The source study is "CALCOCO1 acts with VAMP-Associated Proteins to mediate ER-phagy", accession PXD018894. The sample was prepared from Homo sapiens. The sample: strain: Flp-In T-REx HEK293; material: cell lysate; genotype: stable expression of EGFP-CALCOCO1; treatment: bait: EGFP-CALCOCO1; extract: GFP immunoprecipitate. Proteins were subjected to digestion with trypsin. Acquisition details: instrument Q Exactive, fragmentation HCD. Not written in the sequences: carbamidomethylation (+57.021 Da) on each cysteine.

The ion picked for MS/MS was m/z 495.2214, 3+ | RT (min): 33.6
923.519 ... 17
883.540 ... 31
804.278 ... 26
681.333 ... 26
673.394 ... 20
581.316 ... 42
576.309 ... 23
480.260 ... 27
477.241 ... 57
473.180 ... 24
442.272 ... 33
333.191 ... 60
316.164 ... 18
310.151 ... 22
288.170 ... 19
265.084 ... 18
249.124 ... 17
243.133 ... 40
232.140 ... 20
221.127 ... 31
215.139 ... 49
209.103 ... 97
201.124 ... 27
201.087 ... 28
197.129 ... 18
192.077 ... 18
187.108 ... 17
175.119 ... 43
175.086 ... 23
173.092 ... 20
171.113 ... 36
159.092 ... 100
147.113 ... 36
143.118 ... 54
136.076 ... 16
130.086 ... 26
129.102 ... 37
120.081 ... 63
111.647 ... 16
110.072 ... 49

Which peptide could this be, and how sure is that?
AHTM(diox)TDDVTFWK, strong

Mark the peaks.
147.113 -> y1, 333.191 -> y2, 480.260 -> y3, 209.103 -> b2, 310.151 -> b3, 473.180 -> b4, 804.278 -> b7, 129.102 -> y1-H2O, 130.086 -> y1-NH3, 316.164 -> y2-NH3, 201.124 -> internal-VT, 221.127 -> internal-TF-CO, 249.124 -> internal-TF, 265.084 -> internal-TM(diox), 110.072 -> H immonium, 120.081 -> F immonium, 159.092 -> W immonium

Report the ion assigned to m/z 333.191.
Ion: y2. m/z: 333.191. Corresponds to the last 2 residues (WK), charge 1+.

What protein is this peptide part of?
Clathrin heavy chain 1 (CLTC, Q00610), residues 101 to 112.